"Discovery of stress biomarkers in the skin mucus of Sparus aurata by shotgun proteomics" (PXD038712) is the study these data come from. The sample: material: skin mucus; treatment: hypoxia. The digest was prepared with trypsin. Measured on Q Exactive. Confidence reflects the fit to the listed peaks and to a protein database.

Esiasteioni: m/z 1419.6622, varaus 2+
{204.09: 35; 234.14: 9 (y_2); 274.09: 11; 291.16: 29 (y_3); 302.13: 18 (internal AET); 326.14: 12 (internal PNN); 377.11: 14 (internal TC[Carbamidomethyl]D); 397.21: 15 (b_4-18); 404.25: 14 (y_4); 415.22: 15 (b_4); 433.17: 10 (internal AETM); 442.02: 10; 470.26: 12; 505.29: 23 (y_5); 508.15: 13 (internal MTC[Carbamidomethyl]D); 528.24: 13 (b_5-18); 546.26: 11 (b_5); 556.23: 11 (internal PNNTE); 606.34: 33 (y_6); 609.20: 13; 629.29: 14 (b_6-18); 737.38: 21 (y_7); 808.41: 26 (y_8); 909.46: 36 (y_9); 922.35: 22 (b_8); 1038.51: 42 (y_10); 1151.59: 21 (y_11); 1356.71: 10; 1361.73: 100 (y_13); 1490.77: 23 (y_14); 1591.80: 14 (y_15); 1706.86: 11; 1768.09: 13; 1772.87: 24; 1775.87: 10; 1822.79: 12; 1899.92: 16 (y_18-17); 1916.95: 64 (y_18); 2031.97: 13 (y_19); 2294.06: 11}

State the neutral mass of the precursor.
Result 2837.310 Da; calc: (m/z − 1.00728) × 2.

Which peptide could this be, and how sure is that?
- IAETMTC[Carbamidomethyl]DPNNTEPLIETAMTTLGSK | 99%